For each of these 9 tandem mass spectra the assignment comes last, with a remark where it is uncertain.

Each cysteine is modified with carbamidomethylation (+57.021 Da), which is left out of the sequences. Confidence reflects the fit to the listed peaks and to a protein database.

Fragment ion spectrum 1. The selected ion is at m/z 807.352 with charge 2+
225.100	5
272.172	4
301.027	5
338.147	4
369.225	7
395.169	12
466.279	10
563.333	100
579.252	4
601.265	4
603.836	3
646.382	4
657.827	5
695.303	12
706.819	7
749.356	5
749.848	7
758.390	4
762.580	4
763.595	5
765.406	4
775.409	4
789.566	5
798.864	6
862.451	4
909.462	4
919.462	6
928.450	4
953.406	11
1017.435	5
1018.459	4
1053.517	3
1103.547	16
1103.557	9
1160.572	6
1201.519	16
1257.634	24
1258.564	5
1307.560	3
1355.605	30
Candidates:
* SGGGPGPSGSET[Phospho]PPPPR (0.75)
* SGGGPGPSGS[Phospho]ETPPPPR (0.25)
Fragment matches (first sequence): 563.333 (y5) | 1355.605 (y13) | 1257.634 (y13-H3PO4) | 1103.547 (y11-H3PO4) | 1201.519 (y11) | 395.169 (b6-H2O) | 953.406 (b12-H3PO4) | 466.279 (y4) | 706.819 (y14 2+) | 369.225 (y3) | 1160.572 (y12-H3PO4) | 919.462 (y9-H3PO4) | 1258.564 (y12) | 1017.435 (y9) | 657.827 (y14-H3PO4 2+) | 601.265 (y11 2+) | 775.409 (y7-H3PO4) | 579.252 (b8-H2O) | 862.451 (y8-H3PO4) | 272.172 (y2) | 338.147 (b5-H2O)

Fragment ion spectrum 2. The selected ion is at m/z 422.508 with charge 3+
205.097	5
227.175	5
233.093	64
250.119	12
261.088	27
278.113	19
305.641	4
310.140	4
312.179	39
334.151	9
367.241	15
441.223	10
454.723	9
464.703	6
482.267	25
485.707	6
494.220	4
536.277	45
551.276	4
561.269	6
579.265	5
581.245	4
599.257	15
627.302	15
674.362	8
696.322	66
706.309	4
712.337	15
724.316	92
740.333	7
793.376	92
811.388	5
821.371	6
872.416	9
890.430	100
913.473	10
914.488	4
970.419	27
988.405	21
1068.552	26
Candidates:
* YNPPS[Phospho]WEHR (0.99)
Fragment matches: 890.430 (y7-H3PO4) | 793.376 (y6-H3PO4) | 696.322 (y5-H3PO4) | 312.179 (y2) | 261.088 (b2-NH3) | 988.405 (y7) | 278.113 (b2) | 627.302 (y4) | 250.119 (a2) | 441.223 (y3) | 485.707 (y7-H2O 2+) | 305.641 (y4-NH3 2+)

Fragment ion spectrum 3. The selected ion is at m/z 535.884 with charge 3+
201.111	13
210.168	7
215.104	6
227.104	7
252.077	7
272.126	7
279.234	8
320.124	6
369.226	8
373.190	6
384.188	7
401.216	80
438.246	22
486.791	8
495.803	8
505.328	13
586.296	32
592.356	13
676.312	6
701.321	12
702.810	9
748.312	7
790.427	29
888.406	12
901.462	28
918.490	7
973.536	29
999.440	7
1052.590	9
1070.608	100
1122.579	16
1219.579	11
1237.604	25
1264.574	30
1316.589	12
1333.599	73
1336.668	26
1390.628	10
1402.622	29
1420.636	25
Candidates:
* S[Phospho]SSFREMDGQPER (0.40)
* SS[Phospho]SFREMDGQPER (0.35)
* SSS[Phospho]FREMDGQPER (0.10)
Fragment matches (first sequence): 401.216 (y3) | 1333.599 (y11-H2O) | 586.296 (y5) | 1264.574 (y10) | 1420.636 (y12-H2O) | 201.111 (y3 2+) | 701.321 (y6) | 384.188 (y3-NH3) | 676.312 (y11 2+)

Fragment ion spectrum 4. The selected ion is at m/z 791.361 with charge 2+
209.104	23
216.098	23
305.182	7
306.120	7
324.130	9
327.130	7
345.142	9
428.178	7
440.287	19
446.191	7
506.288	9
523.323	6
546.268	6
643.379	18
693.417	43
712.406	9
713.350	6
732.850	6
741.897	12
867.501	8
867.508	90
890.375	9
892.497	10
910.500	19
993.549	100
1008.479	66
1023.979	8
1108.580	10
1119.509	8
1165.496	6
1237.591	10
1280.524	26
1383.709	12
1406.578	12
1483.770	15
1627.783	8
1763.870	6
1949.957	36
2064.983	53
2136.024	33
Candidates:
* NTETQPTS[Phospho]PQLGTK (0.95)
Fragment matches: 1008.479 (y9) | 216.098 (b2) | 910.500 (y9-H3PO4) | 643.379 (y6) | 1237.591 (y11) | 712.406 (y7-H3PO4) | 345.142 (b3) | 1119.509 (y10-NH3) | 305.182 (y3) | 446.191 (b4) | 428.178 (b4-H2O) | 327.130 (b3-H2O)

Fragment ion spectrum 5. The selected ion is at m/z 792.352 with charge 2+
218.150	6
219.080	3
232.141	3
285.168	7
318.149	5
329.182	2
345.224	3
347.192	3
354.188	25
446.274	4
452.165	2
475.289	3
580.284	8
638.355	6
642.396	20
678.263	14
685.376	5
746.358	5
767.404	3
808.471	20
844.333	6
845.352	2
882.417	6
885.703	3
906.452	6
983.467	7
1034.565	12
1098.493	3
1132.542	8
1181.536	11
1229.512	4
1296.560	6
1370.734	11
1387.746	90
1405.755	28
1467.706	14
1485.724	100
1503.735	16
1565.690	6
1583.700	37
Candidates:
* RQS[Phospho]PEPS[Phospho]PVTLGR (0.99)
Fragment matches: 1583.700 (precursor) | 354.188 (b3-H3PO4) | 808.471 (y8-H3PO4) | 642.396 (y6) | 678.263 (b5) | 1034.565 (y10-H3PO4) | 1132.542 (y10) | 580.284 (b5-H3PO4) | 285.168 (b2) | 844.333 (b7-H3PO4) | 906.452 (y8) | 446.274 (y4) | 232.141 (y2) | 345.224 (y3) | 452.165 (b3)

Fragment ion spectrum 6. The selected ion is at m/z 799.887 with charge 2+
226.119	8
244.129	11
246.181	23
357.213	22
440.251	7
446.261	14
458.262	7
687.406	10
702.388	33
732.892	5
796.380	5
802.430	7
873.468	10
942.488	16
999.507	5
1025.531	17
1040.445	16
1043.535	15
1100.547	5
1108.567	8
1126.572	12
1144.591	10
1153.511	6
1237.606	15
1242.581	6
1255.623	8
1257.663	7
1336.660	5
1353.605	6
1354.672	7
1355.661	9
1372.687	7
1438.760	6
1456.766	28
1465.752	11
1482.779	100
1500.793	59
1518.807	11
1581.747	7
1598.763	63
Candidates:
* KDITTS[Phospho]ADQIAEVK (0.90)
* KDITT[Phospho]SADQIAEVK (0.05)
Fragment matches (first sequence): 1598.763 (precursor) | 246.181 (y2) | 357.213 (b3) | 942.488 (y9-H3PO4) | 1043.535 (y10-H3PO4) | 446.261 (y4) | 1126.572 (b11-H3PO4) | 244.129 (b2) | 873.468 (y8) | 1144.591 (y11-H3PO4) | 687.406 (y6) | 226.119 (b2-H2O) | 1255.623 (b12-H3PO4) | 440.251 (b4-H2O) | 1372.687 (y13-H3PO4) | 1257.663 (y12-H3PO4) | 458.262 (b4) | 802.430 (y7) | 1353.605 (b12) | 1153.511 (b10)

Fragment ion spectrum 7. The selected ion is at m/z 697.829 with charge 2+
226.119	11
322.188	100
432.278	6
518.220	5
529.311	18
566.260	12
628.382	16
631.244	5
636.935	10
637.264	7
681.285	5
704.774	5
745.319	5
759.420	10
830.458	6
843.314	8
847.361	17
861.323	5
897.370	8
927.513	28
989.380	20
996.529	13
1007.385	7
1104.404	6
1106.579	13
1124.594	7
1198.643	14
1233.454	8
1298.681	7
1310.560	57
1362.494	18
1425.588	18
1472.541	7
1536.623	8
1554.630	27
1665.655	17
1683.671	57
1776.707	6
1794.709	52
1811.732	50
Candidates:
* TAQS[Phospho]PAMVGSPIR (0.90)
Fragment matches: 927.513 (y9) | 529.311 (y5) | 628.382 (y6) | 996.529 (y10-H3PO4) | 759.420 (y7) | 1124.594 (y11-H3PO4) | 830.458 (y8)

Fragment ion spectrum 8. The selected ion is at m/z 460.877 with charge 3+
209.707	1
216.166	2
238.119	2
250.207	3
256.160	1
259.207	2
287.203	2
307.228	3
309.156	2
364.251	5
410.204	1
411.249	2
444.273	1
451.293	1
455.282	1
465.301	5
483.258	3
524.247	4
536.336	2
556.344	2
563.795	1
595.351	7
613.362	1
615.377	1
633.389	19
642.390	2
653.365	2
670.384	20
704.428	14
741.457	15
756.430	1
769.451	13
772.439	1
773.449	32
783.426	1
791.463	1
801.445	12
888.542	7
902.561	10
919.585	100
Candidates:
* SS[Phospho]PEQPRPSTSK (0.45)
* S[Phospho]SPEQPRPSTSK (0.10)
Fragment matches (first sequence): 772.439 (y7) | 563.795 (y10 2+)

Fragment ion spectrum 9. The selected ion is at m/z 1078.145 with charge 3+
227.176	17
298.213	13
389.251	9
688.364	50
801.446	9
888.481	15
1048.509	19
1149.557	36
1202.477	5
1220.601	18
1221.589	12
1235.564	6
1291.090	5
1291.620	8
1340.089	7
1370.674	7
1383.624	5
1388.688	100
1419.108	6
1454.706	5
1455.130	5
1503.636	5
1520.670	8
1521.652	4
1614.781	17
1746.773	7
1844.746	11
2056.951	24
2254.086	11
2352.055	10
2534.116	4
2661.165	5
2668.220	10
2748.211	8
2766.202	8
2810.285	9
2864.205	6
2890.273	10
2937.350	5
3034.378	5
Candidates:
* LLAASGSNS[Phospho]PTRSES[Phospho]PEPAATCSLPSDLTR (0.45)
* LLAASGS[Phospho]NSPTRSES[Phospho]PEPAATCSLPSDLTR (0.15)
* LLAASGSNS[Phospho]PTRS[Phospho]ESPEPAATCSLPSDLTR (0.10)
* LLAASGSNS[Phospho]PT[Phospho]RSESPEPAATCSLPSDLTR (0.05)
Fragment matches (first sequence): 1388.688 (y13) | 688.364 (y6) | 1149.557 (y10) | 1048.509 (y9) | 1220.601 (y11) | 1614.781 (y15) | 227.176 (b2) | 888.481 (y8) | 298.213 (b3) | 2254.086 (y21-H3PO4) | 1844.746 (b17) | 2352.055 (y21) | 389.251 (y3) | 801.446 (y7) | 1291.620 (y12) | 2766.202 (y26-H3PO4) | 1520.670 (b15-H3PO4) | 1746.773 (b17-H3PO4) | 1370.674 (y13-H2O) | 1340.089 (y25-H3PO4 2+) | 2864.205 (y26) | 1503.636 (y28 2+)

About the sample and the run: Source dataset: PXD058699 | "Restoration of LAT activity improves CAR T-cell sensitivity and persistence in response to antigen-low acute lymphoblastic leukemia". The sample is from Homo sapiens. The peptides come from proteins digested with trypsin. MS/MS acquired on Q Exactive HF-X. Charge deconvolution was applied to those fragments whose charge was readable.